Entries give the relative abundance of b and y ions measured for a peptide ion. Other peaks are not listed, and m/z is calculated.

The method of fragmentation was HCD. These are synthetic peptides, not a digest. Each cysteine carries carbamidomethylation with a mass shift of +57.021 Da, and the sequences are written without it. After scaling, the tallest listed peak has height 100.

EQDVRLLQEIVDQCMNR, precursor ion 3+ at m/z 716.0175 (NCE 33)
175.12	20	y1
258.11	21	b2
289.16	6	y2
371.20	5	b6++
420.20	12	y3
556.29	14	b9++
580.23	29	y4
708.29	59	y5
741.39	4	b6
823.32	98	y6
854.47	23	b7
887.46	6	y14++
922.39	100	y7
944.97	28	y15++
982.53	13	b8
1035.47	21	y8
1111.57	45	b9
1164.51	16	y9
1224.66	11	b10

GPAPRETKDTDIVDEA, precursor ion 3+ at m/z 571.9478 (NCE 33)
155.08	32	b2
219.10	7	y2
226.12	19	b3
240.14	3	b5++
334.12	10	y3
419.23	2	b8++
476.75	7	b9++
479.27	2	b5
527.27	20	b10++
584.78	100	b11++
608.32	5	b6
641.33	76	b12++
690.86	21	b13++
709.36	9	b7
748.37	64	b14++
812.89	6	b15++
837.46	9	b8
952.48	7	b9
1053.53	4	b10
1168.56	8	b11

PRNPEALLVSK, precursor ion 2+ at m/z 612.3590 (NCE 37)
147.11	39	y1
234.14	72	y2
254.16	9	b2
297.65	6	b5++
333.17	20	b6++
333.21	16	y3
368.20	9	b3
389.71	29	b7++
446.26	4	b8++
446.30	4	y4
594.30	11	b5
630.42	3	y6
665.34	42	b6
778.42	100	b7
891.50	90	b8
990.57	25	b9
1077.61	8	b10

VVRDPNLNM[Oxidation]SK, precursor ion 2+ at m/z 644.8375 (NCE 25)
147.11	47	y1
234.14	23	y2
341.19	20	b6++
355.25	24	b3
381.18	23	y3
470.27	100	b4
528.27	18	b9++
794.45	28	b7
819.40	89	y7
908.49	18	b8
1055.53	20	b9

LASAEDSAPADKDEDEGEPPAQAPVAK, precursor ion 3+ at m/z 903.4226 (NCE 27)
147.11	4	y1
185.13	6	b2
272.16	3	b3
391.23	3	y8++
414.27	10	y4
439.76	100	y9++
485.31	5	y5
587.27	3	b6
674.30	4	b7
684.40	3	y7
745.34	6	b8
758.33	4	b15++
781.46	16	y8
822.85	4	b16++
878.51	67	y9
898.42	5	y17++
915.88	9	b18++
982.47	31	y19++
1017.98	5	y20++
1028.45	2	b11
1061.50	10	y21++
1064.57	6	y11
1119.01	11	y22++
1183.54	9	y23++
1193.62	3	y12
1219.05	3	y24++
1262.57	11	y25++
1308.64	3	y13
1830.75	12	b18

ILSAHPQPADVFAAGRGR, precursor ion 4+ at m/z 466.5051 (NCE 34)
130.09	3	y3+++
175.12	4	y1
227.18	5	b2
232.14	1	y2
294.17	1	y6++
367.71	2	y7++
372.87	1	y11+++
417.24	17	y8++
445.26	1	y4
447.91	3	y13+++
474.75	3	y9++
493.59	11	y14+++
510.27	2	y10++
516.30	2	y5
517.27	2	y15+++
546.28	14	y16+++
558.80	44	y11++
583.98	14	y17+++
587.34	3	y6
619.36	2	b6
622.83	5	y12++
671.35	100	y13++
734.41	2	y7
739.88	2	y14++
775.40	2	y15++
833.47	4	y8
948.50	1	y9
1019.54	1	y10
1116.59	6	y11